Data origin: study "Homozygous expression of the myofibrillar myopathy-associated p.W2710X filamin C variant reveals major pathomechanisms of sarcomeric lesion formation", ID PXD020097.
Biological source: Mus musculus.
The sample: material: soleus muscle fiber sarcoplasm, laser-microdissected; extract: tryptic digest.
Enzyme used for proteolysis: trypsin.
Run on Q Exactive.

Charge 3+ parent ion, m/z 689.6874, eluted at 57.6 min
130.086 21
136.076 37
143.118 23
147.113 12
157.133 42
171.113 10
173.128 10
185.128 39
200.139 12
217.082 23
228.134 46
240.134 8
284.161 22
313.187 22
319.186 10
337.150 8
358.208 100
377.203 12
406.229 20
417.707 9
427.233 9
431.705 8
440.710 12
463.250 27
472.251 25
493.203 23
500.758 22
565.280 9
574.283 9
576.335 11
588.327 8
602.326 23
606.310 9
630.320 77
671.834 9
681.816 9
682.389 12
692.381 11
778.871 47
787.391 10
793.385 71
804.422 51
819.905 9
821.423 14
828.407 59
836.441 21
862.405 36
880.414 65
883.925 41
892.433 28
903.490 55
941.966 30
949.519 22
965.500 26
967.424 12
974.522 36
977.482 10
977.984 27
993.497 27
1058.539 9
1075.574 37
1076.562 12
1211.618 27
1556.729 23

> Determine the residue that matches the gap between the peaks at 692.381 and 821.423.
A difference of 129.042 is observed; it matches glutamate (E), residue mass 129.043.

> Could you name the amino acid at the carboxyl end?
It is lysine (K).

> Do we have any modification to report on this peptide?
No, nothing to report.

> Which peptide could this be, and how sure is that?
LAVQVSEEFDKETTLTEK (99%)

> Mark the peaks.
y1-NH3 (130.086), y1 (147.113), a2 (157.133), b2 (185.128), y3 (377.203), y10++ (606.310), y6 (692.381), y13++ (778.871), y7 (821.423), y14++ (828.407), y15-NH3++ (883.925), y15++ (892.433), y16++ (941.966), y8 (949.519), y17++ (977.482), y10 (1211.618), y13 (1556.729)

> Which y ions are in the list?
y1, y3, y6, y7, y8, y10, y13, y14, y15, y16 and y17.

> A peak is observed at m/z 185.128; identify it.
The signal at m/z 185.128 is annotated b2: the first 2 residues (LA), charge 1+.

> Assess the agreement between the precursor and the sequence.
The calculated m/z equals 689.6879; accordingly, the error equals -0.8 ppm.

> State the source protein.
Titin (Ttn, A2ASS6), residues 1033 to 1050.